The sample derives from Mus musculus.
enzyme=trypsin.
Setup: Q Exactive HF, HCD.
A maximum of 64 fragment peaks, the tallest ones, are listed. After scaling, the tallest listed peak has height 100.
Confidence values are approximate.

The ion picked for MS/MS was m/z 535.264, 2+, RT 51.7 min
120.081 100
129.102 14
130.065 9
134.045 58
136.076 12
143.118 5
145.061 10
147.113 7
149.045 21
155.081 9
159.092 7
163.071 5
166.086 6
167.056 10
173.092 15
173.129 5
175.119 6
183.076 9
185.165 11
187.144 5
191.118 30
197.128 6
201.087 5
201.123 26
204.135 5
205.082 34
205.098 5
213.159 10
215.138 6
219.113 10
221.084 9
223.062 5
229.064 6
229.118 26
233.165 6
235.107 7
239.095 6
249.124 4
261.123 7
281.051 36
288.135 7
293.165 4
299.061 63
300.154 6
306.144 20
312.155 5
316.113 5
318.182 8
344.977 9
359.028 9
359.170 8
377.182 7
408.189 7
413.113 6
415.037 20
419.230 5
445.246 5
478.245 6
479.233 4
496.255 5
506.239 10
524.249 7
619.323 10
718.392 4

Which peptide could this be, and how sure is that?
AFTGFIVEAD, 99%

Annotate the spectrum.
y1: 134.05
y2: 205.08
b2: 219.11
b4: 377.18
b5: 524.25
y3-H2O: 316.11
b4-H2O: 359.17
b5-H2O: 506.24
b6-H2O: 619.32
b7-H2O: 718.39
a2: 191.12
a5: 496.26
internal-FTG-H2O: 288.14
internal-VEA: 300.15
internal-FTG: 306.14
internal-GFI: 318.18
internal-TGFI: 419.23
immonium F: 120.08

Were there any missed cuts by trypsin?
No, none.

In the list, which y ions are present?
y1 and y2.

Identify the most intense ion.
What appears at m/z 120.081 is immonium F, namely the immonium ion of phenylalanine.

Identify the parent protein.
Medium-chain specific acyl-CoA dehydrogenase, mitochondrial (Acadm, P45952), residues 218 to 227.